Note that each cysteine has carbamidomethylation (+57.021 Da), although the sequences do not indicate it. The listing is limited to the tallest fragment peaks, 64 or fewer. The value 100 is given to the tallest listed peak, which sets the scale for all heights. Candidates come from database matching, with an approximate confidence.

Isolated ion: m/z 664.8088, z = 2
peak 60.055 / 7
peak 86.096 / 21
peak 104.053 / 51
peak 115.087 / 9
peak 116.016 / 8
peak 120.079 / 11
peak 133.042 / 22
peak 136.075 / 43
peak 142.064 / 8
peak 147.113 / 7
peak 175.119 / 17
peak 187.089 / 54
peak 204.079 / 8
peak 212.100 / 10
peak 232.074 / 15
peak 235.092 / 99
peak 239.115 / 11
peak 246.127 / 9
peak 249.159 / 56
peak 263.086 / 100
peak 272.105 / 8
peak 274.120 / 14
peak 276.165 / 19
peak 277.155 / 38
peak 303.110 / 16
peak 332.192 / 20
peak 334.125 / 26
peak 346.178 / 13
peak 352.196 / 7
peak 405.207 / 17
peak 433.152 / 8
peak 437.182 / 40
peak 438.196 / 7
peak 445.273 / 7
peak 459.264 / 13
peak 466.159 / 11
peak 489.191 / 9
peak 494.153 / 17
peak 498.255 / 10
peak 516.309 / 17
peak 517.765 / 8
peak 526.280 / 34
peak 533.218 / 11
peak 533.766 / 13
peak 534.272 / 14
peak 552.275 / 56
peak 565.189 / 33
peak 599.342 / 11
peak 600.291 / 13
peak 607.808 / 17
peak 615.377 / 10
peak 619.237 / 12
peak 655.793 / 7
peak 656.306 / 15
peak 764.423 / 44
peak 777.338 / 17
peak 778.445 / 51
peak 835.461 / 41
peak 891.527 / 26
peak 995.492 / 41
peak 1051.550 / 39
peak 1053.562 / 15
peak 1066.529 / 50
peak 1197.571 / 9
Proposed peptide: MMACAVIFETR
Assignment confidence: 99%
Other candidates: -
Elemental formula: C56H93N15O16S3 | Monoisotopic mass: 1327.6087 Da | Matched intensity: 53% | Cleavages seen: 9 of 10 | Residues the ladder does not order: V6-I7
Ion assignments: 86.10 L/I immonium, 104.05 M immonium, 120.08 F immonium, 133.04 C(cam) immonium, 175.12 y1, 204.08 AC-CO internal, 232.07 AC internal, 235.09 a2, 263.09 b2, 276.17 y2, 303.11 ACA internal, 334.13 b3, 405.21 y3, 466.16 a4, 494.15 b4, 498.26 y8++, 533.77 y9++, 534.27 y4-H2O, 552.28 y4, 565.19 b5, 764.42 y6, 777.34 b7, 835.46 y7, 995.49 y8, 1066.53 y9, 1197.57 y10

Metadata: Proteolysis was carried out with trypsin. Fragmented using CID.